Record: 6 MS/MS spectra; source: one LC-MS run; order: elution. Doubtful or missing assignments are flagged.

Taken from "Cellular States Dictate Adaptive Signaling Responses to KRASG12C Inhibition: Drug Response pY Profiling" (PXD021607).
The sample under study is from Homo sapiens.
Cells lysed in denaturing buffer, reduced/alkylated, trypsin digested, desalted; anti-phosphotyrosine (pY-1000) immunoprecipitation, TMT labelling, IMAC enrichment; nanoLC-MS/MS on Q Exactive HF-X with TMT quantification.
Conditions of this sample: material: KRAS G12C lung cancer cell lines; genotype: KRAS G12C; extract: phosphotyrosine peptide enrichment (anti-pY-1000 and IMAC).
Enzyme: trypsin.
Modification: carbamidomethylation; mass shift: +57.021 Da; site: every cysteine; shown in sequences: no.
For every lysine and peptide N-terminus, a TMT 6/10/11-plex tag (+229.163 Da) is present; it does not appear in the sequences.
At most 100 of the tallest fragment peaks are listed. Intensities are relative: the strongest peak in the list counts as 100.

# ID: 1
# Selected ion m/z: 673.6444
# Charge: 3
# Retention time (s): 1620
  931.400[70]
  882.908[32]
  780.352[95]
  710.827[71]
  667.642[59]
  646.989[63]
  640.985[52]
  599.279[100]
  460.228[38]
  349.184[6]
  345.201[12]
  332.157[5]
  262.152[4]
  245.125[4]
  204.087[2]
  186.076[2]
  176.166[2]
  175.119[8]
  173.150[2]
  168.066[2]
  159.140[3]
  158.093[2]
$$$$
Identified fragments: y1-NH3 = 158.093, y1 = 175.119, y2-NH3 = 245.125, y2 = 262.152, y3-NH3 = 332.157, b1 = 345.201, y3 = 349.184, b2 = 460.228, y5 = 599.279, precursor-H3PO4+++ = 640.985, precursor-H2O+++ = 667.642, b8++ = 710.827, y11++ = 780.352
Proposed peptide: DDGY[+79.9663]STKDSYSSR (95%)

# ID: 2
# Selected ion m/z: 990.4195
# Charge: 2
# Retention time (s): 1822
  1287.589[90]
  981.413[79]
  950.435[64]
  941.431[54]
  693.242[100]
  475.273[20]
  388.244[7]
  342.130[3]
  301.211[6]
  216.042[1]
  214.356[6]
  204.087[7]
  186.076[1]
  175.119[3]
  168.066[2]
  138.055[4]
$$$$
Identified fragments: y1 = 175.119, immonium Y(ph) = 216.042, b1 = 301.211, internal PED = 342.130, b2 = 388.244, b3 = 475.273, y5 = 693.242, precursor-H3PO4++ = 941.431, precursor-H2O++ = 981.413, b11 = 1287.589
Proposed peptide: ASSPAESSPEDSGY[+79.9663]MR (90%)

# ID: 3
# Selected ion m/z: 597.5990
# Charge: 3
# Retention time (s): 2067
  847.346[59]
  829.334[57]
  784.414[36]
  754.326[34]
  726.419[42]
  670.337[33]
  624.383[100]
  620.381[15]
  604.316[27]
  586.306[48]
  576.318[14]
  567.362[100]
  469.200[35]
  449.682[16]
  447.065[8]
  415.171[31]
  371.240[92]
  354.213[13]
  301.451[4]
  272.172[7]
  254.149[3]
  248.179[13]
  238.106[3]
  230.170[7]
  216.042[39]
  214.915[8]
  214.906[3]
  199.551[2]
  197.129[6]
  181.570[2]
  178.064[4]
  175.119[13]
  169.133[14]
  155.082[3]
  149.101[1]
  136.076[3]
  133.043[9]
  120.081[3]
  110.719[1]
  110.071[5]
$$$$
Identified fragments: immonium C(cam) = 133.043, immonium Y = 136.076, internal GP = 155.082, internal PV-CO = 169.133, y1 = 175.119, internal PV = 197.129, immonium Y(ph) = 216.042, whole tag = 230.170, internal GPV = 254.149, y3-NH3 = 354.213, y3 = 371.240, y5 = 567.362, a4 = 576.318, b4-H2O = 586.306, b4 = 604.316, y6 = 624.383, y7 = 784.414, b5-H2O = 829.334, b5 = 847.346
Proposed peptide: SEGTY[+79.9663]CCGPVPVR (99%)

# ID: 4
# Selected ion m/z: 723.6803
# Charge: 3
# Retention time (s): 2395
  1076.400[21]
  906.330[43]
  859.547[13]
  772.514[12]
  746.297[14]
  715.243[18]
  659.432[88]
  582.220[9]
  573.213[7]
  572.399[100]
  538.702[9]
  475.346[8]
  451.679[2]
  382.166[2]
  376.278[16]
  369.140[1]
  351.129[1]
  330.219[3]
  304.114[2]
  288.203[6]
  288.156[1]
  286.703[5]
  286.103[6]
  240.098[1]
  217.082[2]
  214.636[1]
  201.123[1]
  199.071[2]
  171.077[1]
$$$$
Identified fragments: internal SE-H2O = 199.071, internal SL = 201.123, internal SE = 217.082, internal SES-H2O = 286.103, y3++ = 286.703, internal SLS = 288.156, internal SES = 304.114, y4++ = 330.219, y1 = 376.278, y2 = 475.346, y3 = 572.399, y4 = 659.432, b4 = 746.297, y5 = 772.514, y6 = 859.547, b5 = 906.330, b7-H2O = 1076.400
Proposed peptide: DY[+79.9663]TGCSTSESLSPVK (99%)

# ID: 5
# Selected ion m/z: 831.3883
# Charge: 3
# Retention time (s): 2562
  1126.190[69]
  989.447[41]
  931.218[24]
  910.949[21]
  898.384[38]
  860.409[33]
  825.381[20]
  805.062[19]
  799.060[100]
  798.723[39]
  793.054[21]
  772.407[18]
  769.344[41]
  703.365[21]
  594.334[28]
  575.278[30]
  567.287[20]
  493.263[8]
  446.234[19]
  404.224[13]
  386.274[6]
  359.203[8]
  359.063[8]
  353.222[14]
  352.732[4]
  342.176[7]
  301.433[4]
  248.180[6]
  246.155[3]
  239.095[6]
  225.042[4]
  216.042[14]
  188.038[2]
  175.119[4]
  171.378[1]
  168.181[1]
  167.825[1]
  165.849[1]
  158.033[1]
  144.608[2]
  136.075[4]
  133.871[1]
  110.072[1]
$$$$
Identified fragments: immonium H = 110.072, immonium Y = 136.075, y1 = 175.119, immonium Y(ph) = 216.042, y3-NH3 = 342.176, b4-H3PO4++ = 353.222, y3 = 359.203, b1 = 386.274, y4 = 446.234, b6-H2O++ = 493.263, y5 = 575.278, b10-H3PO4++ = 703.365, precursor-H3PO4+++ = 798.723, precursor-H3PO4+++ isotope = 799.060, precursor-H2O+++ = 825.381, y8 = 860.409, y9 = 989.447
Proposed peptide: RIS[+79.9663]HSLY[+79.9663]SGIEGLDESPSR (35%) or RIS[+79.9663]HS[+79.9663]LYSGIEGLDESPSR (30%) or RISHSLY[+79.9663]S[+79.9663]GIEGLDESPSR (10%) or RISHS[+79.9663]LY[+79.9663]SGIEGLDESPSR (5%)
The fragments leave the site open.

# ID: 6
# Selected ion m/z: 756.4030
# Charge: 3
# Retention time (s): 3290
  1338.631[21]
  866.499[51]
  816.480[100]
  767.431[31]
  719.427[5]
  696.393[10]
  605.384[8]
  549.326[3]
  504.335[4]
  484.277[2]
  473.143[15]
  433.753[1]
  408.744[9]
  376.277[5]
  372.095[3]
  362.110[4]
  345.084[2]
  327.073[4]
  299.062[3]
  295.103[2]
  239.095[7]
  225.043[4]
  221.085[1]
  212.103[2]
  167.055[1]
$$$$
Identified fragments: internal PN = 212.103, internal TY[+79.9663]-H2O = 327.073, internal TY[+79.9663] = 345.084, internal Y[+79.9663]Q = 372.095, y1 = 376.277, y5++ = 408.744, internal TY[+79.9663]Q = 473.143, y2 = 504.335, b3 = 549.326, y3 = 605.384, b4 = 696.393, y4 = 719.427, b5 = 767.431, y5 = 816.480, b6 = 866.499, b9 = 1338.631
Proposed peptide: ATFFAVTY[+79.9663]QIPNTQK (99%)